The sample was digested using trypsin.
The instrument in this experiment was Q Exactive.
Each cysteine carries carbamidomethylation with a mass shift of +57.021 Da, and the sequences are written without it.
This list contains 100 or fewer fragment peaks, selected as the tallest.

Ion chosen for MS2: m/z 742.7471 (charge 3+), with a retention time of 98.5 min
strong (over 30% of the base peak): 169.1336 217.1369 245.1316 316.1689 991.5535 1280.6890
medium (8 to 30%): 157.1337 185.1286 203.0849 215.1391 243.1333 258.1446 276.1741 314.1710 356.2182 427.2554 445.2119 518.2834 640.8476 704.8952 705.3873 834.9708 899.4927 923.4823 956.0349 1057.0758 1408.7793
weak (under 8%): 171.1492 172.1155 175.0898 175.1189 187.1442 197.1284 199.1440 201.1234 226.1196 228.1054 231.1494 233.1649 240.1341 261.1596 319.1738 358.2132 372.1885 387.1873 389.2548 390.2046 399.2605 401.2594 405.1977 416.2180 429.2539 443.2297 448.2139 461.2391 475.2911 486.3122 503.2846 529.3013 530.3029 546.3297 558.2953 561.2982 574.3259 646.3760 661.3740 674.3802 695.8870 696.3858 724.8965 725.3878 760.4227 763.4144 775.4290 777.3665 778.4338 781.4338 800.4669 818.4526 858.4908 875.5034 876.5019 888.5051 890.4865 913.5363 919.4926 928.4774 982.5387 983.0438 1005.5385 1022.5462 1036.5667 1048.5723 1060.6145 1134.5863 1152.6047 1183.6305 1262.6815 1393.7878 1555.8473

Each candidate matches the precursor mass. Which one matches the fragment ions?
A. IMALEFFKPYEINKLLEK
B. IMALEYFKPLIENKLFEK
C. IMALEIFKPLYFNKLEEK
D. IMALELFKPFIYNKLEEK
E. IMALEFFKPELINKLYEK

Option D. Ion matches (b and y): 10 for A, 11 for B, 21 for C, 23 for D and 9 for E.

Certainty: very strong, 99%
Annotated peaks: 217.1369 [a2], 1280.6890 [y10], 245.1316 [b2], 991.5535 [y16++], 316.1689 [b3], 314.1710 [ALE internal], 243.1333 [LE internal], 899.4927 [y14++], 185.1286 [AL internal], 923.4823 [y7], 427.2554 [ALEL internal], 1057.0758 [y17++], 956.0349 [y15++], 640.8476 [y10++], 157.1337 [AL-CO internal], 704.8952 [y11++], 834.9708 [y13++], 356.2182 [LEL internal], 1408.7793 [y11], 445.2119 [MALE internal], 215.1391 [LE-CO internal], 518.2834 [y4], 258.1446 [y2-H2O], 203.0849 [MA internal], 760.4227 [y6], 1555.8473 [y12], 387.1873 [y3-H2O], 778.4338 [y12++], 558.2953 [b5], 405.1977 [y3], 1036.5667 [y8], 1262.6815 [y10-H2O], 646.3760 [y5], 763.4144 [PFIYNK internal], 890.4865 [y14-H2O++], 358.2132 [PFI internal], 1183.6305 [y9], 390.2046 [ELF internal], 175.0898 [MA-CO internal], 530.3029 [a5], 401.2594 [a4], 233.1649 [LF-CO internal], 503.2846 [LELF internal], 261.1596 [LF internal], 661.3740 [y16+++], 983.0438 [y16-NH3++], 818.4526 [b7], 429.2539 [b4], 696.3858 [y11-NH3++], 389.2548 [LFK internal], 695.8870 [y11-H2O++], 982.5387 [y16-H2O++], 372.1885 [ELF-H2O internal]